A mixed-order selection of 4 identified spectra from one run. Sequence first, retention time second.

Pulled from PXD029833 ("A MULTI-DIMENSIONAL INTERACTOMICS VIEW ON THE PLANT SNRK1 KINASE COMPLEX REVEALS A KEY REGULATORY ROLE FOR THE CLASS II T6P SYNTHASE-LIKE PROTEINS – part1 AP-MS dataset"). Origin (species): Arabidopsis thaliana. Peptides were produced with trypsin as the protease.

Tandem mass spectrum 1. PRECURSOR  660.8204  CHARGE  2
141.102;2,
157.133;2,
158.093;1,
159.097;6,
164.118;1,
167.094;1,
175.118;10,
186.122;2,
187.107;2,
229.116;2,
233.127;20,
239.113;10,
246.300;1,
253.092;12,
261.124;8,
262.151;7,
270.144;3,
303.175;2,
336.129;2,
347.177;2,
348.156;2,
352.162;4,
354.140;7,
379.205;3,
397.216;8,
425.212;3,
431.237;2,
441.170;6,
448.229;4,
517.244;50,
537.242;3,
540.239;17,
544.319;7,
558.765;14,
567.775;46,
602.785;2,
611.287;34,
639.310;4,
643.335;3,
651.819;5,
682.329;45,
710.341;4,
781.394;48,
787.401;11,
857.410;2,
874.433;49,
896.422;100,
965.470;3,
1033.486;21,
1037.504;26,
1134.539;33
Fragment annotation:
158.09,y1-17
175.12,y1
187.11,b2
239.11,TH internal
253.09,HD internal
262.15,y2
270.14,b3-18
336.13,THD-18 internal
352.16,HDV internal
354.14,THD internal
397.22,a4
425.21,b4
441.17,STHD internal
448.23,y3
517.24,y8^2+
540.24,b5
558.77,y9-18^2+
567.78,y9^2+
611.29,y4
639.31,b6
651.82,prec-18^2+
682.33,y5
710.34,b7
781.39,y6
896.42,y7
1033.49,y8
1134.54,y9
ID: VSTHDVAYWSR
Assignment confidence: almost certain, 99%
Recorded at 35.8 min

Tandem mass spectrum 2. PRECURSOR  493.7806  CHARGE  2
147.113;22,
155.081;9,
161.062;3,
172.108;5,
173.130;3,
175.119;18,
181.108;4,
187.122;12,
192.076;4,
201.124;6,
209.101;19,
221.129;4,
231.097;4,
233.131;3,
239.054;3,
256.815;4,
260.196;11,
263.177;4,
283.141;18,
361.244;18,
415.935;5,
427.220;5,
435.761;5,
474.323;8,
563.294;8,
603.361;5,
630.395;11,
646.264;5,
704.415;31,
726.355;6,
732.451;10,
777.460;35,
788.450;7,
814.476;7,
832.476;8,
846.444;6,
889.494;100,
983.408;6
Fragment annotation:
147.11,y1
155.08,b2
231.10,TE internal
260.20,y2
283.14,b3
361.24,y3
474.32,y4
704.42,y6
832.48,y7
889.49,y8
ID: PGQTEITLK
Assignment confidence: almost certain, 99%
Recorded at 34.8 min

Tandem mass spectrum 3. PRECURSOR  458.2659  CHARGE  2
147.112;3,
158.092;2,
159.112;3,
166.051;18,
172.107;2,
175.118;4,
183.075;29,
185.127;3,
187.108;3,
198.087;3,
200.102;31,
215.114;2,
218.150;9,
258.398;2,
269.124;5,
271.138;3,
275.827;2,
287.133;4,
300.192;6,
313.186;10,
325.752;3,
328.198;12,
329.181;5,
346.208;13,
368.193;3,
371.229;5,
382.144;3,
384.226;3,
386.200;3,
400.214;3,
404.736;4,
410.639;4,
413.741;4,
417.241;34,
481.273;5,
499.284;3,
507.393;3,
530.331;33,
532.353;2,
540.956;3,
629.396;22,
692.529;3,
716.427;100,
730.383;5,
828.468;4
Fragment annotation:
147.11,y1
159.11,SV-28 internal
172.11,a2
183.08,b2-17
185.13,IA internal
187.11,SV internal
200.10,b2
218.15,y2
269.12,b3-18
271.14,AQA internal
287.13,b3
300.19,SVI internal
313.19,IAQ internal
328.20,y3-18
329.18,y3-17
346.21,y3
368.19,b4-18
371.23,SVIA internal
384.23,IAQA internal
386.20,b4
400.21,y4-17
413.74,y8-18^2+
417.24,y4
481.27,b5-18
499.28,b5
530.33,y5
629.40,y6
716.43,y7
ID: AQSVIAQAK
Assignment confidence: almost certain, 99%
Recorded at 30.2 min

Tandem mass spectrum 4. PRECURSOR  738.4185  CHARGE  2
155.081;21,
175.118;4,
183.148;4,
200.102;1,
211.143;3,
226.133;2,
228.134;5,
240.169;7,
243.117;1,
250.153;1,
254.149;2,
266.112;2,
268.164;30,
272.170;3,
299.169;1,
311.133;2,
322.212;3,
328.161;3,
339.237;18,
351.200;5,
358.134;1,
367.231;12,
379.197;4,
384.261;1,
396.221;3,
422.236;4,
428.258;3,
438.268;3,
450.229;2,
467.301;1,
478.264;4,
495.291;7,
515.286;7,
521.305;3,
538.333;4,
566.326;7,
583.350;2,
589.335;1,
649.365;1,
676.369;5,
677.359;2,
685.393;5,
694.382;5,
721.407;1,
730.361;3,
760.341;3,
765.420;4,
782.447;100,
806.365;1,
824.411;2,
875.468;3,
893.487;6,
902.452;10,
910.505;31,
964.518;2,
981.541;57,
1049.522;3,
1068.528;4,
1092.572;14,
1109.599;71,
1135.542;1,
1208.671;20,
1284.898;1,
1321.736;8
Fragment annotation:
155.08,b2
175.12,y1
183.15,PL-28 internal
200.10,QA internal
211.14,PL internal
228.13,VQ internal
240.17,a3
250.15,b3-18
254.15,GPV internal
268.16,b3
299.17,VQA internal
328.16,QAQ internal
339.24,a4
367.23,b4
396.22,QPGL internal
428.26,y4
438.27,PLVQ internal
478.26,b5-17
495.29,b5
515.29,y5
538.33,a6
566.33,b6
676.37,b7-18
677.36,b7-17
685.39,y7
694.38,b7
765.42,y8-17
782.45,y8
893.49,y9-17
910.51,y9
964.52,y10-17
981.54,y10
1092.57,y11-17
1109.60,y11
1208.67,y12
ID: GPLVQAQPGLSGPVR
Assignment confidence: almost certain, 99%
Recorded at 39.1 min